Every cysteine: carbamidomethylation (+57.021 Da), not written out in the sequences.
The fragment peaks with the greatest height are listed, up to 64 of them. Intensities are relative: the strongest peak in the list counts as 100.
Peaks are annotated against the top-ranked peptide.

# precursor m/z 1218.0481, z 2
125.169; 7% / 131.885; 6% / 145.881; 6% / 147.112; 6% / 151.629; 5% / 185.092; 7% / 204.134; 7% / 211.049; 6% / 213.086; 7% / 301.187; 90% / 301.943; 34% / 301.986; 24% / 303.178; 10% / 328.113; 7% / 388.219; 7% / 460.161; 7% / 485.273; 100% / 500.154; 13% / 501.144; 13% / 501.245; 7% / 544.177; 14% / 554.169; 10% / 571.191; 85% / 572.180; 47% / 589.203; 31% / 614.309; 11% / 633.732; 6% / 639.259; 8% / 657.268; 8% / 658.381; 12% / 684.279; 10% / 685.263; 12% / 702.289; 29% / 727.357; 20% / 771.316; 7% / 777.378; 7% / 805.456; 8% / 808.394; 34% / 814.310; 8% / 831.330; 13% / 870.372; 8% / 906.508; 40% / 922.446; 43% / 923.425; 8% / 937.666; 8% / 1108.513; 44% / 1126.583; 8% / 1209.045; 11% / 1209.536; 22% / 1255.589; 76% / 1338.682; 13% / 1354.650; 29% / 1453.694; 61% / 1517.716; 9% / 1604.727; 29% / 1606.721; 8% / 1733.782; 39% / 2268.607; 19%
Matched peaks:
147.112	y1
185.092	internal-PS
204.134	y2
301.187	y3
388.219	y4
485.273	y5
500.154	b5-H2O
501.144	b5-NH3
571.191	b6-H2O
572.180	b6-NH3
589.203	b6
614.309	y6
684.279	b7-H2O
685.263	b7-NH3
702.289	b7
808.394	y8
814.310	b8-NH3
831.330	b8
922.446	y9
1108.513	y10
1209.045	precursor-H2O++
1209.536	precursor-NH3++
1255.589	y11
1354.650	y12
1517.716	y13
1604.727	y14
1733.782	y15
Candidate sequences:
- EGGCNAIESYVFWNGHEPSPGK (probable, 90%)
Modifications: only the fixed ones; Mass error: +6.9 ppm; Explained intensity: 67%; Cleavages seen: 15 of 21; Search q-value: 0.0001; Measured neutral mass: 2434.082 Da

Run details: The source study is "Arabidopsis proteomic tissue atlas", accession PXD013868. The specimen is from Arabidopsis thaliana. Proteolysis was carried out with trypsin. Acquisition: HCD on Q Exactive HF.